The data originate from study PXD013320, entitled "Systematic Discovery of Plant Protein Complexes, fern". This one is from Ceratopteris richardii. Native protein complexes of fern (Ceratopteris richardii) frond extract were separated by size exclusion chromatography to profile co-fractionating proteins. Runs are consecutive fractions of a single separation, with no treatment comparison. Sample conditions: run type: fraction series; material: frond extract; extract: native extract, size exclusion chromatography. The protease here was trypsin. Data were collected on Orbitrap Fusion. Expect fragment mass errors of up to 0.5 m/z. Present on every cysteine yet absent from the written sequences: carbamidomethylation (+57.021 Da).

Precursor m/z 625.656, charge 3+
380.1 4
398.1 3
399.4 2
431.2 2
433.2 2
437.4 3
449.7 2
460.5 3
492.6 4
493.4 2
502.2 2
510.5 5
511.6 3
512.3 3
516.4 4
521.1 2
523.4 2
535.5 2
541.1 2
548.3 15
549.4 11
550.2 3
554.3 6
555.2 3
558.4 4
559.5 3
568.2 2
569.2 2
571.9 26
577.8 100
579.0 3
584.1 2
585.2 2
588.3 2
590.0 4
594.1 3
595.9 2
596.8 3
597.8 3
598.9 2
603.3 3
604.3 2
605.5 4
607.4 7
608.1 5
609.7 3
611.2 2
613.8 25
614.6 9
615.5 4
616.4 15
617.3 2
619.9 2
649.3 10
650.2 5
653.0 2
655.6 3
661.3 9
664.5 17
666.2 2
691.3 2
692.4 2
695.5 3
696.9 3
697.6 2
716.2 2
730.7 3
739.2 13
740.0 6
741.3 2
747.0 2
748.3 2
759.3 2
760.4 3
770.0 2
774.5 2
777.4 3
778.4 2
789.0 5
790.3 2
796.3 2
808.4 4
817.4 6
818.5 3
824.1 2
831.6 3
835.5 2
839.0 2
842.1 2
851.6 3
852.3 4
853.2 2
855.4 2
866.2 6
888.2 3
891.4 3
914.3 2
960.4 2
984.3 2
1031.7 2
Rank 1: SGPGVRPGFEGGQTPLYR 99%
Mods: none; Chemical formula: C83H127N25O25; Share of listed intensity explained: 43%; Bond coverage: 8 of 17; From protein: Large ribosomal subunit protein uL15/eL18 domain-containing protein (KP509_25G066500, A0A8T2RR41); Location: 110-127; Order taken from the database: S1-G2, P3-V5, P7-F9, P15-R18
Fragment annotation: y4 at 548.3, y5 at 649.3, y6 at 777.4, y8 at 891.4, y12²⁺ at 661.3, y13²⁺ at 739.2, y16³⁺ at 577.8, b5 at 398.1, b6 at 554.3, b9 at 855.4, b13²⁺ at 613.8, b14²⁺ at 664.5, b6 M+1 at 555.2, y5 M+1 at 650.2